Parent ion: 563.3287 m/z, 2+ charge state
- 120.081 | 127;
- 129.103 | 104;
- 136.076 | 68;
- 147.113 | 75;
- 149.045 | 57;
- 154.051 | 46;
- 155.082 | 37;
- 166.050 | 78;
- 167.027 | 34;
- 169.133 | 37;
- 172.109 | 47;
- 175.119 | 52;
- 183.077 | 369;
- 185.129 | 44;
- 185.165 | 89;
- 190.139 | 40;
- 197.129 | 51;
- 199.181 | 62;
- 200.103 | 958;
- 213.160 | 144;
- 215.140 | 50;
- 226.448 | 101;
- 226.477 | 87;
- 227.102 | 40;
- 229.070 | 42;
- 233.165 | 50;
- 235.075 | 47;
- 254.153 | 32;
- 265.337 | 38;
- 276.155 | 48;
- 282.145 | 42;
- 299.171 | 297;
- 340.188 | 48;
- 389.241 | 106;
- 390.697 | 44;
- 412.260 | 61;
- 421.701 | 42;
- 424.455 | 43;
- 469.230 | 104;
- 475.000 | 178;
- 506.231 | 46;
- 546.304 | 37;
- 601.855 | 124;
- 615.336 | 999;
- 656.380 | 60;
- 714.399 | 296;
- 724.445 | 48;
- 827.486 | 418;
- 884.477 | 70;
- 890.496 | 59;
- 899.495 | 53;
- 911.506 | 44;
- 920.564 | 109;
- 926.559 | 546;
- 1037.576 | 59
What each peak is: 129.103 is y1-18; 147.113 is y1; 169.133 is int(VP-28); 172.109 is a2; 183.077 is b2-17; 185.165 is int(VL-28); 197.129 is int(VP); 200.103 is b2; 213.160 is int(VL); 227.102 is int(PE); 276.155 is y2; 282.145 is b3-17; 299.171 is b3; 340.188 is int(PEL); 389.241 is y3; 412.260 is b4; 469.230 is int(PELE); 615.336 is y5; 714.399 is y6; 827.486 is y7; 926.559 is y8; 1037.576 is y9-17
First choice: AQVLVPELEK - secure
Calculated monoisotopic mass: 1124.6441 Da | Error: -1.1 ppm | Bond coverage: 7 of 9 | Measured neutral mass: 1124.643 Da | Residues whose order the peaks leave open: A1-Q2, P6-E7

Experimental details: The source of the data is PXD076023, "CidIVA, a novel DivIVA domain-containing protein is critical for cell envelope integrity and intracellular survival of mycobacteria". Sample conditions: organism: Mycobacterium smegmatis; material: cell lysate immunoprecipitate; treatment: anti-FLAG pull-down; time: 12 h growth. Protease for the digest: trypsin. Fragment spectra were generated by HCD and measured on orbitrap.